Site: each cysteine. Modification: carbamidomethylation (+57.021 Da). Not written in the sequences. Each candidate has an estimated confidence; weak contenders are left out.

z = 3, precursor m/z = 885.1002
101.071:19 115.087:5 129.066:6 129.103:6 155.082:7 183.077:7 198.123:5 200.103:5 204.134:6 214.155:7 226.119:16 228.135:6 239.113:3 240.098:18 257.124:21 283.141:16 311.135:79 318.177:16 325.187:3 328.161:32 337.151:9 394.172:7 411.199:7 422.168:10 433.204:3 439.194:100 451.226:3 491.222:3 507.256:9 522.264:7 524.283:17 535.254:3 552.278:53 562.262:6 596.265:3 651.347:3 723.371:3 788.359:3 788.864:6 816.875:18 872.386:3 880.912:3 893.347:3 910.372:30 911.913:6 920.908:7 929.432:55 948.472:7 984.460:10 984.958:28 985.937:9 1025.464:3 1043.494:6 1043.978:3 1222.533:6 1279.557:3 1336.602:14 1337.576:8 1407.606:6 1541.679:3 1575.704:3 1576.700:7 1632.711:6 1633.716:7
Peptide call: QAQQIVQPQGPAAGGPSKPGCYDNGK [0.99]
Modifications: only the fixed ones
Monoisotopic mass: 2652.2714 Da
Share of listed intensity explained: 80%
Backbone bonds with an ion: 15 of 25
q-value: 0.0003
Measured neutral mass: 2652.279 Da
Annotation:
m/z 204.134: y2
m/z 318.177: y3
m/z 433.204: y4
m/z 596.265: y5
m/z 910.372: y8
m/z 1222.533: y11
m/z 1279.557: y12
m/z 1336.602: y13
m/z 1407.606: y14
m/z 1575.704: y16
m/z 788.359: y16 2+
m/z 1632.711: y17
m/z 816.875: y17 2+
m/z 880.912: y18 2+
m/z 929.432: y19 2+
m/z 200.103: b2
m/z 328.161: b3
m/z 129.103: y1-H2O
m/z 893.347: y8-NH3
m/z 872.386: y18-NH3 2+
m/z 920.908: y19-NH3 2+
m/z 984.460: y20-H2O 2+
m/z 984.958: y20-NH3 2+
m/z 183.077: b2-NH3
m/z 311.135: b3-NH3
m/z 439.194: b4-NH3
m/z 552.278: b5-NH3
m/z 651.347: b6-NH3
m/z 101.071: a1
m/z 129.066: AG internal
m/z 155.082: GP internal
m/z 198.123: QP-CO internal
m/z 226.119: QP internal
m/z 228.135: VQ internal
m/z 257.124: QQ internal
m/z 283.141: PQG internal
m/z 325.187: VQP internal
m/z 411.199: QPQG internal
m/z 451.226: PQGPA internal
m/z 522.264: PQGPAA internal
m/z 1633.716: y17 isotope

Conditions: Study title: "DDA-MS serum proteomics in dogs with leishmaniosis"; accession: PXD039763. The biological source of the sample is Canis lupus familiaris. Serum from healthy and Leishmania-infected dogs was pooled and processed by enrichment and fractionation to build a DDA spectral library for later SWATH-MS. Recorded for this sample: material: serum; extract: SCX elution 100 mM NH4HCO3. Digestion of the proteins employed trypsin. Mass spectrometer used: Q Exactive.